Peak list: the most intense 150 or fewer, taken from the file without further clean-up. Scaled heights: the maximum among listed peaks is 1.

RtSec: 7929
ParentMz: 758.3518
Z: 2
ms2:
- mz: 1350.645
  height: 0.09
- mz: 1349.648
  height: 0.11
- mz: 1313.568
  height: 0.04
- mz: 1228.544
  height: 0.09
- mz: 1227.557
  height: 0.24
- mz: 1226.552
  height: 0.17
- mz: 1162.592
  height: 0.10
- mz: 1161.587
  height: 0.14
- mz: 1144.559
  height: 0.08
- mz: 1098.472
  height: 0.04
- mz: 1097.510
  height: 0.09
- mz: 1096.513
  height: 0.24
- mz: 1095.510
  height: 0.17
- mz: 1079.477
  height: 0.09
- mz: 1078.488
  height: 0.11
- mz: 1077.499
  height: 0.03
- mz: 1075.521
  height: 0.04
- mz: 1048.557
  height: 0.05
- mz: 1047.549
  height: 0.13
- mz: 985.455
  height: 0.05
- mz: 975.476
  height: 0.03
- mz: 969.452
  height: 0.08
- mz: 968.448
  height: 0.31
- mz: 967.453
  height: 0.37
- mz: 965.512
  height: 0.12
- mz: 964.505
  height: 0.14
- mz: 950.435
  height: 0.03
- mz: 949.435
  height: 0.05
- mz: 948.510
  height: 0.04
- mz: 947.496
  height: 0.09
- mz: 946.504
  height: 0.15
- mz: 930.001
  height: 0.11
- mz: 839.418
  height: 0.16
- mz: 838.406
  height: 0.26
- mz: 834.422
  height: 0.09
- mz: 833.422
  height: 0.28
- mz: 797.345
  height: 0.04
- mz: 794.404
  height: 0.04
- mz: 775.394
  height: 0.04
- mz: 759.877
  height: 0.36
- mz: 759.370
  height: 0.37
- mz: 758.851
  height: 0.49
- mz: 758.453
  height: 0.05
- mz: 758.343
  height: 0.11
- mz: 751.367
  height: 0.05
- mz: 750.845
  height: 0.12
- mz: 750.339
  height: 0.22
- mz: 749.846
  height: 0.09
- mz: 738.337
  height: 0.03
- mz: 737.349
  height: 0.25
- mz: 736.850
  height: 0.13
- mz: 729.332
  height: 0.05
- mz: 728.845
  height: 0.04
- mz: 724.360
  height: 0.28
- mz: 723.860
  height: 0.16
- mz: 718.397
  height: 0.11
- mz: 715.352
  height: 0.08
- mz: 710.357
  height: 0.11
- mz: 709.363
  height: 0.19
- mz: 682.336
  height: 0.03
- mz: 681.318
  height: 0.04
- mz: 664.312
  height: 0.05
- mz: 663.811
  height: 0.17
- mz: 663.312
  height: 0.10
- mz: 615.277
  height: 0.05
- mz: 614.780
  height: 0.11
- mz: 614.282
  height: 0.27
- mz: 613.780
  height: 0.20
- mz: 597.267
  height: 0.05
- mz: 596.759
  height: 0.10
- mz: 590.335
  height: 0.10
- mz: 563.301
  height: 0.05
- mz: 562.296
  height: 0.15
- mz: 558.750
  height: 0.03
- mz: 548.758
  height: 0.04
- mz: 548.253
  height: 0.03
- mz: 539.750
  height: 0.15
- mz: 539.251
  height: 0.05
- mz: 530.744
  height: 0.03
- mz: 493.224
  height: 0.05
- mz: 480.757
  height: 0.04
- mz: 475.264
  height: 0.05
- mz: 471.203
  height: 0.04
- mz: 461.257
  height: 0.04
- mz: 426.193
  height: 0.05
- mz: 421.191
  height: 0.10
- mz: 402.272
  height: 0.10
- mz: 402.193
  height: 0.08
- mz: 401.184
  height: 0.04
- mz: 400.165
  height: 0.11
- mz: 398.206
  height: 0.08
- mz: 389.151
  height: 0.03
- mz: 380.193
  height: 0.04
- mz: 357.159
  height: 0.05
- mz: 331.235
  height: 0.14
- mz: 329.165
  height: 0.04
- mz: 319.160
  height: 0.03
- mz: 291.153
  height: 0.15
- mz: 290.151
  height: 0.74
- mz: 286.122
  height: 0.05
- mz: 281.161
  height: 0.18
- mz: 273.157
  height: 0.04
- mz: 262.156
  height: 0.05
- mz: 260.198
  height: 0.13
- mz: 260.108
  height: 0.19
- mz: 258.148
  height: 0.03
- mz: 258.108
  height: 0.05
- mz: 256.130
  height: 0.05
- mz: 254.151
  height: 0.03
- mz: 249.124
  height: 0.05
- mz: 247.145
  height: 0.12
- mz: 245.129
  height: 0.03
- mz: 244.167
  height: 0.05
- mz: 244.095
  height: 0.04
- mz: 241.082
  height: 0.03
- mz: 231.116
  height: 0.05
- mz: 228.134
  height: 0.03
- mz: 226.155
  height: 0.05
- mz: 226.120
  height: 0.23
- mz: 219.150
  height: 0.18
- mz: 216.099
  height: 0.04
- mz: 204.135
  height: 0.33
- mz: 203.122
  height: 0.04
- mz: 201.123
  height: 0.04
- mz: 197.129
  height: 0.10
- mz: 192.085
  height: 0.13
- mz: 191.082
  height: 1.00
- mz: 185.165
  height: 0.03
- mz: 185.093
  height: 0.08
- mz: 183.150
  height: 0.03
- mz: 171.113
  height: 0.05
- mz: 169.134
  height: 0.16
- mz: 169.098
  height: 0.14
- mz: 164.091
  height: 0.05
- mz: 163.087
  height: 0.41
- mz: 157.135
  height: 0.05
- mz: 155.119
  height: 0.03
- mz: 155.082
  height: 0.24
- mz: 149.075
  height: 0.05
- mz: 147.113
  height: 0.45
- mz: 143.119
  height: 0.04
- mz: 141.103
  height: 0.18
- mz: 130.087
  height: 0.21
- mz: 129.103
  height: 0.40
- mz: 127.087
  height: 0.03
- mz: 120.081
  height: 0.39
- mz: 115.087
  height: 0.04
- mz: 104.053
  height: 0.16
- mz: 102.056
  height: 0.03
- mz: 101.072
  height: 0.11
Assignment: [+43.0058]-FVMQEEFSRDGK
Match probability: 99%
Modified residues: carbamylation on the N-terminus | Molecular formula: C65H98N18O22S | Calculated monoisotopic mass: 1514.6824 Da | Error: +4.4 ppm | Cleavages seen: 11 of 11 | Protein: Protein disulfide-isomerase A3 (PDIA3, P30101) | Protein positions: 336-347 | Taxon: Homo sapiens | Order not shown by the fragments: none
Assigned peaks:
101.07 imm. Q
102.06 imm. E
104.05 imm. M
120.08 imm. F
129.10 y1-H2O
130.09 y1-NH3
147.11 y1
163.09 a1
164.09 a1 13C
191.08 b1
192.09 b1 13C
203.12 internal VM-CO
204.14 y2
231.12 internal VM
258.11 internal QE
260.11 internal MQ
262.16 a2
290.15 b2
291.15 b2 13C
319.16 y3
389.15 internal MQE
421.19 b3
475.26 y4
539.25 y9-H2O^2
539.75 y9-NH3^2
548.25 y9^2
548.76 y9^2 13C
562.30 y5
563.30 y5 13C
613.78 y10^2
614.28 y10^2 13C
614.78 y10^2 13C2
615.28 y10^2 13C3
663.31 y11^2
709.36 y6
838.41 y7
949.44 y8-H2O
950.44 y8-H2O 13C
967.45 y8
968.45 y8 13C
969.45 y8 13C2
1077.50 y9-H2O
1078.49 y9-NH3
1095.51 y9
1226.55 y10
1227.56 y10 13C

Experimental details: The sample material stems from Homo sapiens. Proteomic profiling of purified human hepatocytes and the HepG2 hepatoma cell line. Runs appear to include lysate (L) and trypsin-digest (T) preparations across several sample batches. Sample details: method: Q Exactive, LC-MS/MS. Digestion was done with trypsin. Spectra were acquired by HCD fragmentation.